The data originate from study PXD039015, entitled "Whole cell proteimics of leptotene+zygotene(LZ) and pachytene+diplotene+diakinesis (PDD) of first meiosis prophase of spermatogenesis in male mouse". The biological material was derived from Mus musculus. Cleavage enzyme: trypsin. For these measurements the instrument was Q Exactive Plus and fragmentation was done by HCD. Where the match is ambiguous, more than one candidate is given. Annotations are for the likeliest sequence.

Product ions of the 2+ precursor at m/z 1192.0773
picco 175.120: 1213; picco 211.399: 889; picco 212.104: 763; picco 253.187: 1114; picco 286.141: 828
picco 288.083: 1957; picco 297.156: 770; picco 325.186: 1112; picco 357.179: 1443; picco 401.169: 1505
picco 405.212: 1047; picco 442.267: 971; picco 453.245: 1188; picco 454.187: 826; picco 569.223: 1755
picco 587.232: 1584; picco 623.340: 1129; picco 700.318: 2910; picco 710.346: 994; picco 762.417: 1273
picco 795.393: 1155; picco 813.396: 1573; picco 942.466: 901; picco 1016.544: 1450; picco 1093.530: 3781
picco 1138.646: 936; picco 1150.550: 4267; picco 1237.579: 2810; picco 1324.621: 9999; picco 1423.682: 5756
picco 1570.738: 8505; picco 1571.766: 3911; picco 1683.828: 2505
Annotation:
m/z 175.120: y1 +R
m/z 405.212: y3 +TE
m/z 710.346: y6 +SAF
m/z 1093.530: y10
m/z 1150.550: y11 +G
m/z 1237.579: y12 +S
m/z 1324.621: y13 +S
m/z 1423.682: y14 +V
m/z 1570.738: y15 +F
m/z 1683.828: y16 +L
m/z 288.083: b3 +DDG
m/z 401.169: b4 +L
m/z 587.232: b6 +AD
m/z 700.318: b7 +L
m/z 813.396: b8 +L
m/z 454.187: b5-H2O
m/z 569.223: b6-H2O
m/z 795.393: b8-H2O
m/z 942.466: b9-H2O
m/z 286.141: DGL internal
m/z 357.179: DGLA internal
Candidate: DDGLADLLFVSSGPTNASAFTER
Reliability: 99%
PTMs: none
Elemental formula: C103H159N27O38
Monoisotopic mass: 2382.1339 Da
Precursor mass error: +2.6 ppm
Explained intensity: 79%
Bond coverage: 13 of 22
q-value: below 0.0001
Protein: Microtubule-associated protein 4 (Map4, P27546)
Protein positions: 146-168
Organism: Mus musculus
Observed mass: 2382.140 Da
Residues whose order the peaks leave open: D1-G3, A5-D6, P14-A17, S18-F20, T21-E22